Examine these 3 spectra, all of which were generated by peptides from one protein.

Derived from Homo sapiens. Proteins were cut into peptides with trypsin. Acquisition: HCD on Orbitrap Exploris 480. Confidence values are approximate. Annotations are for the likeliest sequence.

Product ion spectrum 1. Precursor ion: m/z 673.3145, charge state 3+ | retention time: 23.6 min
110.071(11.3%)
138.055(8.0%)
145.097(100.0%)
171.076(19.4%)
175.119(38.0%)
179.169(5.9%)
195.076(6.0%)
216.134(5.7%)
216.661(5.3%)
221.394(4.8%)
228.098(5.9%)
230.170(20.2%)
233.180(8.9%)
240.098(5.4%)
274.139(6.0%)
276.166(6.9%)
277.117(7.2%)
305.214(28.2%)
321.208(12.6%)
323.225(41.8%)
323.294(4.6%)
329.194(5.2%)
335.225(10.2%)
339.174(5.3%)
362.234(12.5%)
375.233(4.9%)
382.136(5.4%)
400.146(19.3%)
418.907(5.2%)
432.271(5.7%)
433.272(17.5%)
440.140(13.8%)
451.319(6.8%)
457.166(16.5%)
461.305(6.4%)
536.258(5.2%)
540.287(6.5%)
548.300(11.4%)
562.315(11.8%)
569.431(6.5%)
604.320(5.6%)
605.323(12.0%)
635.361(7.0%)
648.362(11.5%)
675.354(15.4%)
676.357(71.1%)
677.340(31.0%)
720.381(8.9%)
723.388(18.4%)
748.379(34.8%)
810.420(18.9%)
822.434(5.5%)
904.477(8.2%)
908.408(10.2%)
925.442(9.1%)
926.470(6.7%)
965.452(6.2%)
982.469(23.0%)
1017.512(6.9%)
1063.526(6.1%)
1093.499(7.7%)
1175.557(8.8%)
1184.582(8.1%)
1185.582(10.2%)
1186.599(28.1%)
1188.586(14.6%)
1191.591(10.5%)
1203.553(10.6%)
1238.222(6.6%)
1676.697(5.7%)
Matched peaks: y1+ +R 175.119, y2+ +T 276.166, y3+ +V 375.233, y7+ 723.388, y8+ +S 810.420, y9+ +D 925.442, y10+ +G 982.469, b1+ +(tmtpro)-Q 433.272, b2+ +E 562.315, b3+ +D 677.340, b4+ +A 748.379, b5+ +C(cam) 908.408, y6-H2O+ 648.362, a4+ 720.381, immonium H 110.071, whole tag 305.214
Best candidate: (tmtpro)-QEDAC(cam)QGDSGGPHVTR (99%)

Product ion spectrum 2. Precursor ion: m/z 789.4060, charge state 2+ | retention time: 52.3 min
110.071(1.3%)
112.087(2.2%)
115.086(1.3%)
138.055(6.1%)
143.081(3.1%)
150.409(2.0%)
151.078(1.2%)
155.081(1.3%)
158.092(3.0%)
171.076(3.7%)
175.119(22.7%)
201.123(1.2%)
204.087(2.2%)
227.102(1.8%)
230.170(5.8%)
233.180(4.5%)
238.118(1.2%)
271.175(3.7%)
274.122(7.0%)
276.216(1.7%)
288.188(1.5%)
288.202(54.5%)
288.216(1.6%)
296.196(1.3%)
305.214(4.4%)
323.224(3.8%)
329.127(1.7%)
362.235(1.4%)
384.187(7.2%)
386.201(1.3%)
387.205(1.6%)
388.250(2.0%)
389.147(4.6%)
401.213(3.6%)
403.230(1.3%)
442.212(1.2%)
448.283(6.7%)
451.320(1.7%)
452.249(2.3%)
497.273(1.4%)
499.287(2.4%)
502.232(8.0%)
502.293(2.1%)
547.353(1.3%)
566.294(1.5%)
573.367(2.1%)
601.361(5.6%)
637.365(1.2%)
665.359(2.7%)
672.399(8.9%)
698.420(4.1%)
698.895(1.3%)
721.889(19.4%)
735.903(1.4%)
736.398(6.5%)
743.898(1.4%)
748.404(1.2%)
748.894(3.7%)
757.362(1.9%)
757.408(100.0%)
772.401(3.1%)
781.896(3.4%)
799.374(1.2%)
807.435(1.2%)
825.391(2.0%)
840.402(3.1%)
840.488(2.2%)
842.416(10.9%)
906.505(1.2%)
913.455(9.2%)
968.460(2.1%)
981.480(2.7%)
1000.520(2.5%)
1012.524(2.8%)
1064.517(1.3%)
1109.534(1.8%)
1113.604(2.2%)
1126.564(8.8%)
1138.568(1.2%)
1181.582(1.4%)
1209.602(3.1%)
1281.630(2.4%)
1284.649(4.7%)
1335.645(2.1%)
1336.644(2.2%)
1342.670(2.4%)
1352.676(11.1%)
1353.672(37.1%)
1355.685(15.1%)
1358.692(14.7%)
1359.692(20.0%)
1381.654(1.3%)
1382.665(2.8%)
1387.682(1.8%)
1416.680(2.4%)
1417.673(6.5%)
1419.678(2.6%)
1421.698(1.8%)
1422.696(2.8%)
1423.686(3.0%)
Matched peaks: y1+ +R 175.119, y3+ +PE 401.213, y7+ 842.416, y8+ +A 913.455, y9+ +V 1012.524, y10+ +N 1126.564, b1+ +(tmtpro)-M(ox) 452.249, b2+ +N 566.294, b3+ +V 665.359, b4+ +A 736.398, b7+ +PAC(cam) 1064.517, y1-NH3+ 158.092, y3-NH3+ 384.187, y4-NH3+ 497.273, y7-NH3+ 825.391, y10-NH3+ 1109.534, b2-CH4SO+ 502.293, b3-CH4SO+ 601.361, b4-CH4SO+ 672.399, b6-CH4SO+ 840.488, b7-CH4SO+ 1000.520, b8-CH4SO+ 1113.604, a3+ 637.365, p-CH4SO++ 757.408, immonium R-NH3 112.087, whole tag 305.214
Best candidate: (tmtpro)-M(ox)NVAPAC(cam)LPER (99%)

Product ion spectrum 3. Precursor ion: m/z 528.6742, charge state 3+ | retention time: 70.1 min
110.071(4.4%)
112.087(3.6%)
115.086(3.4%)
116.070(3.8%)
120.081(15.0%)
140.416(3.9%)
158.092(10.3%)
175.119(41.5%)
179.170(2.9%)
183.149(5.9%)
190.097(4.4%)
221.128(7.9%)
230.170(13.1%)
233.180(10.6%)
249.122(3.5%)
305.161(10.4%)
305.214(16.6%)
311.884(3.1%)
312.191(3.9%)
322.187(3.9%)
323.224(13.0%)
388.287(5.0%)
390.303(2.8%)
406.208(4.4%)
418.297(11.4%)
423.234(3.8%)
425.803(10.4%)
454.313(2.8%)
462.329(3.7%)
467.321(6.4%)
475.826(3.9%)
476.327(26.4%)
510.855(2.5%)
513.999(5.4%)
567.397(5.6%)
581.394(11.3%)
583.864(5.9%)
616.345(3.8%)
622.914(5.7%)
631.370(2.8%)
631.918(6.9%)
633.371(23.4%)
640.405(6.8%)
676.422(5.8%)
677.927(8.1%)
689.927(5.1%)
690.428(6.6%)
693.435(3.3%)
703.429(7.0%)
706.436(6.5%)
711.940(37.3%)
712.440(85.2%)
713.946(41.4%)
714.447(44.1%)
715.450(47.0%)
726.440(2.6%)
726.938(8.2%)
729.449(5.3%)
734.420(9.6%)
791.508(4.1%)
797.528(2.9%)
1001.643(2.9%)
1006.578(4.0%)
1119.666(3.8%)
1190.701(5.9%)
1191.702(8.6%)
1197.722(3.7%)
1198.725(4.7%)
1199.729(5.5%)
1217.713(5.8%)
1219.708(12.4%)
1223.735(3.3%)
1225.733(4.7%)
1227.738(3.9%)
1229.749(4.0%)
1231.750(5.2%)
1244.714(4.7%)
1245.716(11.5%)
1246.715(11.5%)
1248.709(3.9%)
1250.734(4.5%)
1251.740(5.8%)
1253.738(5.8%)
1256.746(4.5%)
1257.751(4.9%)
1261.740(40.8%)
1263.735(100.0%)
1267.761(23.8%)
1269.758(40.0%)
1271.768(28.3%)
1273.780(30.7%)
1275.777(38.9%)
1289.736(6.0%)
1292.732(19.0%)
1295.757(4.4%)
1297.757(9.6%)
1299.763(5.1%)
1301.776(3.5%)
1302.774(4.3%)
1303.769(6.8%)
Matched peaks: y1+ +R 175.119, y2+ +F 322.187, y3+ +T 423.234, y5+ +PI 633.371, y6+ +T 734.420, y7++ +K(tmtpro) 583.864, b1+ +(tmtpro)-L 418.297, b2++ +K(tmtpro) 425.803, b3++ +T 476.327, b5++ +PI 581.394, b6++ +T 631.918, y1-NH3+ 158.092, y2-NH3+ 305.161, y3-NH3+ 406.208, y5-NH3+ 616.345, b3-H2O++ 467.321, b6-H2O++ 622.914, a1+ 390.303, immonium R-NH3 112.087, immonium F 120.081, whole tag 305.214
Best candidate: (tmtpro)-LK(tmtpro)TPITFR (99%)

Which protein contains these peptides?
Coagulation factor X (F10, P00742).

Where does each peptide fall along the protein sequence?
LKTPITFR (328-335), MNVAPACLPER (336-346), QEDACQGDSGGPHVTR (411-426).

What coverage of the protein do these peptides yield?
7% of the protein: 35 of 488 residues.